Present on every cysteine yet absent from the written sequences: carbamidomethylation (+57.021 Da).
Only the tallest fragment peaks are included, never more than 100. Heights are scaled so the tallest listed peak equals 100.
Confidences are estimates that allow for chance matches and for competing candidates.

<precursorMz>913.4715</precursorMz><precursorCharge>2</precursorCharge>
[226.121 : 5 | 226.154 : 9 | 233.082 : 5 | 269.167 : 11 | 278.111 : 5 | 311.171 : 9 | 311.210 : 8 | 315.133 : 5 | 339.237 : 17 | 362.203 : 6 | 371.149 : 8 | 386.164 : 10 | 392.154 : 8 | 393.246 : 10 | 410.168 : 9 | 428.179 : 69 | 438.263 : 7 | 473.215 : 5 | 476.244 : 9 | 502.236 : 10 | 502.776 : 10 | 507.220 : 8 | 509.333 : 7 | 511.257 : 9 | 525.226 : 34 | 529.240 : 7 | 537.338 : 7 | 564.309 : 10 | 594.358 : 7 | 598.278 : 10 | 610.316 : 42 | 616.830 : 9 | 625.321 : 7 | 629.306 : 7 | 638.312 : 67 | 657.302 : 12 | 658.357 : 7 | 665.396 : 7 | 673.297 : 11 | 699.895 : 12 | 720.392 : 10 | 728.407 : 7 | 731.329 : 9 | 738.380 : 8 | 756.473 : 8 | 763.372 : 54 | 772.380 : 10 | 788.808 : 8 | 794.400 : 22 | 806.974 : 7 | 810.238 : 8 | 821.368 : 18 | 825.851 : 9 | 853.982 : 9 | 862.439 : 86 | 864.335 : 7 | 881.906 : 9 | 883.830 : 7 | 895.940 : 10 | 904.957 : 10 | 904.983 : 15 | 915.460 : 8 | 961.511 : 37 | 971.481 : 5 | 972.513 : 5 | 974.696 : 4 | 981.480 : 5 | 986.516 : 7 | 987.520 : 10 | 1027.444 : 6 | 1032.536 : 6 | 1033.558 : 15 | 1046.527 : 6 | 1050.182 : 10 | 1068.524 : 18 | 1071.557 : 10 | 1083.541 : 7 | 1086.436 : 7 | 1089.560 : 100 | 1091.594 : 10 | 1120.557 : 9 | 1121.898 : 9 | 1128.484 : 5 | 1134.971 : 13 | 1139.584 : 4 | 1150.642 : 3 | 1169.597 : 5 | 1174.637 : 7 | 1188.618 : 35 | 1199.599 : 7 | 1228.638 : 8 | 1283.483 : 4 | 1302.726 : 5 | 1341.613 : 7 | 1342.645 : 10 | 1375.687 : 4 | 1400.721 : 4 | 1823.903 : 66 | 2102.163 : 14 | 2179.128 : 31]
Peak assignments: y(7) 763.372; y(8) +V 862.439; y(9) +V 961.511; y(10) +A 1032.536; y(11) +G 1089.560; y(12) +V 1188.618; y(14)++ +PL 699.895; y(15)++ +G 728.407; b(4) 371.149; b(5) +G 428.179; b(6) +P 525.226; b(7) +L 638.312; b(9) +VG 794.400; y(11)-H2O 1071.557; b(5)-H2O 410.168; b(6)-H2O 507.220; a(7) 610.316; prec-NH3++ 904.957; internal PLVGAV 537.338
Proposed peptide: (-17.03)-QTSAGPLVGAVVQGTNSTR
Probability correct: 0.99
Lower-ranked matches: none found
Molecular formula: C76H128N24O28
Backbone bonds with an ion: 9 of 18
From protein: Glycerol kinase 2 (Gk2, Q9WU65)
Position in protein: 6-24
Protein's organism: Mus musculus

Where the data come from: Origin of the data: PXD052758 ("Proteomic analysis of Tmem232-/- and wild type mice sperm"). Taxonomy: Mus musculus. Experimental condition: material: sperm from caudal epididymis; time: 8 weeks old; multiplexed genotypes: Tmem232 knockout and wild type. The enzyme used for digestion was trypsin. MS used: timsTOF Pro. These are deconvoluted peaks, so an ion of higher charge, the precursor included, can appear at its 1+ m/z.